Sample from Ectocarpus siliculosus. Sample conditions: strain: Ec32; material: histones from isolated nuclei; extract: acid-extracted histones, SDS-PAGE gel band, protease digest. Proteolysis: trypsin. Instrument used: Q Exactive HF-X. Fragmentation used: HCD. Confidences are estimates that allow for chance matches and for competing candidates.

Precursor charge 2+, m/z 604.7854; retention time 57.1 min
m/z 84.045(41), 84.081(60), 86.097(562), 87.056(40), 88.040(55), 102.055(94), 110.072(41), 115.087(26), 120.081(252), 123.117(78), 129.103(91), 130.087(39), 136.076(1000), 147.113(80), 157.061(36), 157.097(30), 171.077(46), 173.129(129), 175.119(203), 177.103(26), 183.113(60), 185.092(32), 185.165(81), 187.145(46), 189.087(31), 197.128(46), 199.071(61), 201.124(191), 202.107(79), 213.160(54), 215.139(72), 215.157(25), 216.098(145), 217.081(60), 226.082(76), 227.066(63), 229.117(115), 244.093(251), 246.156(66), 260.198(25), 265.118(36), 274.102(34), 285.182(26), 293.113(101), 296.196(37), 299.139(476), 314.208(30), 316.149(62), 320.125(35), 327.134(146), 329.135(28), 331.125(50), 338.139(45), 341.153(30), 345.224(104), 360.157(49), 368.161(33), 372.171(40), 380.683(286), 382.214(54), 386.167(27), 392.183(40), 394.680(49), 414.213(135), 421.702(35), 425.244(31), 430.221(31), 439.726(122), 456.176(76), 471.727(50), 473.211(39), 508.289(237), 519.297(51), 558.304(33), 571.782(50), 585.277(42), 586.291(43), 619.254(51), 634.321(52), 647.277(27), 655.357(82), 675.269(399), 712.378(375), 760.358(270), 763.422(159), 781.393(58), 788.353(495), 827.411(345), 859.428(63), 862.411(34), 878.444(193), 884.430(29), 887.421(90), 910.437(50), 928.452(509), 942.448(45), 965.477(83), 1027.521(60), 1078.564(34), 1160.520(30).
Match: NESPFDMQIK (confident, 99%)
Calculated monoisotopic mass: 1207.5543 Da
Share of listed intensity explained: 23%
Species: Ectocarpus siliculosus
Neutral mass: 1207.556 Da
Order not shown by the fragments: N1-E2, M7-Q8
Fragment ions:
mz,ion
86.097,imm(L/I)
120.081,imm(F)
244.093,b2
878.444,y7
216.098,a2
439.726,y7²⁺
102.055,imm(E)
129.103,y1-H2O
965.477,y8
147.113,y1
226.082,b2-H2O
227.066,b2-NH3
84.081,imm(K-NH3)
781.393,y6
88.040,imm(D)
634.321,y5
519.297,y4
331.125,b3
84.045,imm(E-H2O)
87.056,a1
130.087,y1-NH3
260.198,y2